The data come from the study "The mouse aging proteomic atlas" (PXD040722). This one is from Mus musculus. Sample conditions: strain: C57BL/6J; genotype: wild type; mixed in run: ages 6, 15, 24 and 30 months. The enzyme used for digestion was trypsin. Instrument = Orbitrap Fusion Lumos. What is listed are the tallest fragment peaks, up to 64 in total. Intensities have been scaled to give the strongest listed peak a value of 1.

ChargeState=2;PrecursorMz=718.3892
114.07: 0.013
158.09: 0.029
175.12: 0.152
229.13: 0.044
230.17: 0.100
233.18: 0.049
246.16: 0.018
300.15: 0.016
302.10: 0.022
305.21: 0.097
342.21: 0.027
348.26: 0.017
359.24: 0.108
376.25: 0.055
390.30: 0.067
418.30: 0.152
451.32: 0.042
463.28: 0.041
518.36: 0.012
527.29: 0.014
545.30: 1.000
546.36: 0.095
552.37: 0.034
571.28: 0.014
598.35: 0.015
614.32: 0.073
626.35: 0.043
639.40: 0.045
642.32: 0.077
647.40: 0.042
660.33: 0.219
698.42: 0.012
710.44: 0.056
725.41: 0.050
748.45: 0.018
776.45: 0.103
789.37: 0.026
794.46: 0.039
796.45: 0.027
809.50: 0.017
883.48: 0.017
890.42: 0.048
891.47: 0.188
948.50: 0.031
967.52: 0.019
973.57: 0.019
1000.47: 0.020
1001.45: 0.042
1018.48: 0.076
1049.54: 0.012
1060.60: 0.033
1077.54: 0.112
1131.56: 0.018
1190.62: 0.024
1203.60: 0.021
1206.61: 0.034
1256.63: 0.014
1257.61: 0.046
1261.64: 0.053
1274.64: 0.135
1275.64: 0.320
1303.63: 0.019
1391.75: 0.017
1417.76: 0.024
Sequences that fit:
1) [TMTpro]-LQTEN[Deamidated]GELAR (confidence 0.99)
Elemental formula: C54[13C]7H103N15[15N]2O22 | Calculated mass: 1434.7639 Da | Intensity explained: 65% | Bond coverage: 9 of 9 | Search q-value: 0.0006 | Organism: Mus musculus | Observed mass: 1434.764 Da | Stretches of unproven order: none
Peak identities: 158.09 [y1-NH3] | 175.12 [y1] | 229.13 [y2-NH3] | 246.16 [y2] | 300.15 [GEL internal] | 302.10 [EN[Deamidated]G internal] | 305.21 [whole tag] | 342.21 [y3-NH3] | 359.24 [y3] | 390.30 [a1] | 418.30 [b1] | 518.36 [a2] | 527.29 [y5-H2O] | 545.30 [y5] | 546.36 [b2] | 642.32 [y6-H2O] | 647.40 [b3] | 660.33 [y6] | 748.45 [a4] | 776.45 [b4] | 789.37 [y7] | 890.42 [y8] | 891.47 [b5] | 948.50 [b6] | 1000.47 [y9-H2O] | 1001.45 [y9-NH3] | 1018.48 [y9] | 1049.54 [a7] | 1077.54 [b7] | 1190.62 [b8]